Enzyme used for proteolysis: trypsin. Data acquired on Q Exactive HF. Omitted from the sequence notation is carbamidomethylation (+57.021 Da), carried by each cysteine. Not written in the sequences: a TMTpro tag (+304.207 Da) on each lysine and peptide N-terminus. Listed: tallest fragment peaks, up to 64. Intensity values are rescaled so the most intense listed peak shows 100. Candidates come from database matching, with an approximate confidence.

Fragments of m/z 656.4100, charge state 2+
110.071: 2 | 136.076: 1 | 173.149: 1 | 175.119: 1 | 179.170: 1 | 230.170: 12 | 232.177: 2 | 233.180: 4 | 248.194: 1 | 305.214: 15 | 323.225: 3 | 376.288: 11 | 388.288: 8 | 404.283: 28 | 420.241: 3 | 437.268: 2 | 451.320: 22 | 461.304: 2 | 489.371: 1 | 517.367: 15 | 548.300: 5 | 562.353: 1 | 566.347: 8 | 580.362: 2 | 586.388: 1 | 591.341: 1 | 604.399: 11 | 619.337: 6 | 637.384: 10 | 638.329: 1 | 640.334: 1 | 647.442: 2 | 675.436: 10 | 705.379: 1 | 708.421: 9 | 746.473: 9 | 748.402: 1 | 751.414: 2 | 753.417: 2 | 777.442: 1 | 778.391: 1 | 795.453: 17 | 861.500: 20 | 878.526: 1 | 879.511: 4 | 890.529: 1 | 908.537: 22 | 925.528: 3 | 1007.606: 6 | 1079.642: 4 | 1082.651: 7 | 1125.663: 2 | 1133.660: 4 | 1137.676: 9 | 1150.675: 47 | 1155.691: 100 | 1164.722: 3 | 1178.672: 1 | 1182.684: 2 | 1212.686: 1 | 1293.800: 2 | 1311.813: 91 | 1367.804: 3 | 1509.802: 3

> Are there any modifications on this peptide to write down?
None.

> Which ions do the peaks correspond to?
451.320 [y1], 566.347 [y2], 637.384 [y3], 708.421 [y4], 795.453 [y5], 908.537 [y6], 404.283 [b1], 517.367 [b2], 604.399 [b3], 675.436 [b4], 746.473 [b5], 861.500 [b6], 777.442 [y5-H2O], 890.529 [y6-H2O], 586.388 [b3-H2O], 376.288 [a1], 489.371 [a2], 647.442 [a4], 1311.813 [parent], 305.214 [intact tag]

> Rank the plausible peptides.
VLSAADK - confident, 99%

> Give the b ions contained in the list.
b1, b2, b3, b4, b5 and b6.

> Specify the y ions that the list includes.
y1, y2, y3, y4, y5 and y6.

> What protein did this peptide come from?
Hemoglobin subunit alpha (HBA, P01966, Bos taurus), residues 2 to 8; the same sequence is also encoded elsewhere (other genes: 3).